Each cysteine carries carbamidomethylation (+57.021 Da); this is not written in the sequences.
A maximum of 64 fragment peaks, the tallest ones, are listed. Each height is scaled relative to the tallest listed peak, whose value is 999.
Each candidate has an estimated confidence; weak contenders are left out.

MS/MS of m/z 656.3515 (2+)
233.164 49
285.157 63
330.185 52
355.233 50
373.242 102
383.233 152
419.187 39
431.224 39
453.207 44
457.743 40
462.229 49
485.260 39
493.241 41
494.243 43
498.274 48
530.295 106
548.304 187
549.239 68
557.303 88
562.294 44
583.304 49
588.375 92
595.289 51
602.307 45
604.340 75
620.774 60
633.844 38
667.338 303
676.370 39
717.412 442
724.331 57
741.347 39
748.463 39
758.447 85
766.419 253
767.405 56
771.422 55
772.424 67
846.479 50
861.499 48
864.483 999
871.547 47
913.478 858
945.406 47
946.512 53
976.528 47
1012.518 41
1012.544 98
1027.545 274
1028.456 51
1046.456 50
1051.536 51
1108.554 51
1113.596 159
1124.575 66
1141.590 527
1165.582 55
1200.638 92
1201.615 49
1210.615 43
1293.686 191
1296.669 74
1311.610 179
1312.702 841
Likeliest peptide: GINYFEIK(hib)NK
Assignment confidence: moderate, 80%
Not ruled out: GINYFEIKNK(hib) [very weak, 5%]
Source protein: Ezrin (Ezr, P26040)
Neutral mass: 1310.688 Da
Fragment annotation for the first candidate:
* 588.375 = y4
* 717.412 = y5
* 864.483 = y6
* 1027.545 = y7
* 1141.590 = y8
* 285.157 = b3
* 595.289 = b5
* 724.331 = b6
* 1051.536 = b8
* 1165.582 = b9
* 583.304 = b9^2
* 846.479 = y6-18
* 1124.575 = y8-17
* 562.294 = y8-18^2

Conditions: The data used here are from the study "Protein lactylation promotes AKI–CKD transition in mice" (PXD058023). The sample derives from Mus musculus. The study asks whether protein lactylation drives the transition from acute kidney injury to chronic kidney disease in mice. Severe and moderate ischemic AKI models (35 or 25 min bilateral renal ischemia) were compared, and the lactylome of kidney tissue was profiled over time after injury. Sample details: material: kidney. Enzymatic digestion was performed using trypsin. Data were collected on timsTOF Pro. The peak lists were processed by MaxQuant, which moves fragments of known charge to their 1+ m/z.